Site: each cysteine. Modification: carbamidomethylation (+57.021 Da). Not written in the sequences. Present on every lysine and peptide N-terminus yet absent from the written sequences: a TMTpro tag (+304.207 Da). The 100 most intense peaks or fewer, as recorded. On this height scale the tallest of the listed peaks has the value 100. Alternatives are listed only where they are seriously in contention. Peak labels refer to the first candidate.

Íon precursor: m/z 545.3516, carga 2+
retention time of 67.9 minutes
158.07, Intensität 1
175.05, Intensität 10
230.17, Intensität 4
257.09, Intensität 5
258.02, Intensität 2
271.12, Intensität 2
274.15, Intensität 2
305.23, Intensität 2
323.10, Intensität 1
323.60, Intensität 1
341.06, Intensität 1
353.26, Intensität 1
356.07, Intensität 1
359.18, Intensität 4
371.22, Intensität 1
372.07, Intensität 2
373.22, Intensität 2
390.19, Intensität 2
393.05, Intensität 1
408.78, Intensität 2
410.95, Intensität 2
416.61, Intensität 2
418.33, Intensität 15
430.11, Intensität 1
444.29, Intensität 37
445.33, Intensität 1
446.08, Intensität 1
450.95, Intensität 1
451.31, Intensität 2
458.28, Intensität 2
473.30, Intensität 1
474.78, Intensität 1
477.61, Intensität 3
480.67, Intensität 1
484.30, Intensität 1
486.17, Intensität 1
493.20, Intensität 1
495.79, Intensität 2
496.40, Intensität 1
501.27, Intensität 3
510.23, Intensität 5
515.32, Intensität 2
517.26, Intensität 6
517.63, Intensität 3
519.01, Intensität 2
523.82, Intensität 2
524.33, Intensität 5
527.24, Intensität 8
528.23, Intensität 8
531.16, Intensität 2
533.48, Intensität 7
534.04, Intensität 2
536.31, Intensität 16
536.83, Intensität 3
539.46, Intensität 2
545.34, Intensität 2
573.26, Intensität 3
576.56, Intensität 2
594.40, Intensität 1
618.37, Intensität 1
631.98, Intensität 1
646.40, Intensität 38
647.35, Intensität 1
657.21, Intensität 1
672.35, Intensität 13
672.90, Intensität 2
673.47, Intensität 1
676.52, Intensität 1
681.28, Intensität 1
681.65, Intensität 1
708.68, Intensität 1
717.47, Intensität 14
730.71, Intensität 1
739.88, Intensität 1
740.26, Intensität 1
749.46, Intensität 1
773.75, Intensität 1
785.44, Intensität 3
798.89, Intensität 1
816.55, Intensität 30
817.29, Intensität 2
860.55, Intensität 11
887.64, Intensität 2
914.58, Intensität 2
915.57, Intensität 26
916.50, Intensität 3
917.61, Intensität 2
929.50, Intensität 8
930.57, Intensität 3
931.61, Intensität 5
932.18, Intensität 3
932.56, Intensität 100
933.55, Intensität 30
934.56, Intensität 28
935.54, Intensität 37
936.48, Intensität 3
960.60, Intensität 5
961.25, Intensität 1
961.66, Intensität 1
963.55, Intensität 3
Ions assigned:
m/z 175.05: y1
m/z 444.29: y4
m/z 573.26: y5
m/z 672.35: y6
m/z 418.33: b1
m/z 517.26: b2
m/z 646.40: b3
m/z 717.47: b4
m/z 816.55: b5
m/z 915.57: b6
m/z 257.09: y2-NH3
m/z 536.31: prec-H2O^2
m/z 445.33: y4+i
m/z 647.35: b3+i
m/z 916.50: b6+i
Top candidate: LVEAVVR
How sure: 0.99
Modifications: only the fixed ones
Chemical formula: C43[13C]7H89N11[15N]2O13
Calculated mass: 1088.6878 Da
Precursor mass error: +0.7 ppm
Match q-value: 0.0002
Protein match: Putative esterase (KY5_7982, A0A291QMC3)
Protein positions: 376-382
Species: Streptomyces formicae
Precursor neutral mass: 1088.689 Da

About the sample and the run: The sample derives from Streptomyces formicae. The digest was prepared with trypsin. The instrument was Orbitrap Eclipse, and the fragmentation method was CID. Fragments were measured at unit resolution, so match them within 0.5 m/z.